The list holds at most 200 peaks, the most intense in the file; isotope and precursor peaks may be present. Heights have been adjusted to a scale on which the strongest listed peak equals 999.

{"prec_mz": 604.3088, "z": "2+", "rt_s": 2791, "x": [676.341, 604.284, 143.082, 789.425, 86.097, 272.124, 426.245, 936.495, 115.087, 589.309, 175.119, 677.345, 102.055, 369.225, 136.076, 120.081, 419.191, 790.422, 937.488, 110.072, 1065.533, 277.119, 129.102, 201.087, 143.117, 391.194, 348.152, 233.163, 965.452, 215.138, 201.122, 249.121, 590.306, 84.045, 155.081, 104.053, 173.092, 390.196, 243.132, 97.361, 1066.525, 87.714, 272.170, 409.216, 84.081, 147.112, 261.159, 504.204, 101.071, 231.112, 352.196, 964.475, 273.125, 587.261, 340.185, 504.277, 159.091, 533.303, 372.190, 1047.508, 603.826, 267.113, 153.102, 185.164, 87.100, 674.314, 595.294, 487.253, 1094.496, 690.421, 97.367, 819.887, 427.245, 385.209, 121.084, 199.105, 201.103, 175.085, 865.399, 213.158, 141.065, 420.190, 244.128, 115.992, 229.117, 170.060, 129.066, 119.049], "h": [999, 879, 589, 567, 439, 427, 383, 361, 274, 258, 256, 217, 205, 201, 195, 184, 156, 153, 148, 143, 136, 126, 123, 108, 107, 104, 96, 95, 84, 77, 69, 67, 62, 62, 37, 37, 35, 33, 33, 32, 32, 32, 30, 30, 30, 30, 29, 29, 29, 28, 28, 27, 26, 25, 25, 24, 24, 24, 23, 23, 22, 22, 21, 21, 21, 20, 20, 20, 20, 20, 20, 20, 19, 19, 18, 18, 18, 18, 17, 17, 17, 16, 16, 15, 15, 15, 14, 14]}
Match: AAEFISYGPPR (confidence 99%)
Elemental formula: C56H82N14O16
Calculated monoisotopic mass: 1206.6033 Da
Error: -0.2 ppm
Bonds covered: 9 of 10
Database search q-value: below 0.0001
Protein's organism: Paracoccus denitrificans
Peak identities: [(84.045, "immonium E-H2O"), (86.097, "immonium L/I"), (87.100, "immonium L/I M+1"), (102.055, "immonium E"), (115.087, "a2"), (120.081, "immonium F"), (121.084, "immonium F M+1"), (136.076, "immonium Y"), (143.082, "b2"), (155.081, "GP internal"), (173.092, "AE-CO internal"), (175.119, "y1"), (201.087, "AE internal"), (201.122, "IS internal"), (233.163, "FI-CO internal"), (244.128, "a3"), (249.121, "EF-CO internal"), (261.159, "FI internal"), (272.124, "b3"), (272.170, "y2"), (273.125, "b3 M+1"), (277.119, "EF internal"), (352.196, "y3-NH3"), (369.225, "y3"), (391.194, "a4"), (409.216, "y4-NH3"), (419.191, "b4"), (426.245, "y4"), (427.245, "y4 M+1"), (589.309, "y5"), (676.341, "y6"), (677.345, "y6 M+1"), (789.425, "y7"), (790.422, "y7 M+1"), (936.495, "y8"), (1065.533, "y9")]

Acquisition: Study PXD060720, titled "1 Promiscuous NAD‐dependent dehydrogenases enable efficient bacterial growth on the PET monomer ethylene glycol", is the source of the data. The sample was prepared from Paracoccus denitrificans SD1. The sample: material: cells. Proteolytic enzyme: trypsin. Which instrument and fragmentation? Orbitrap Exploris 480 and HCD.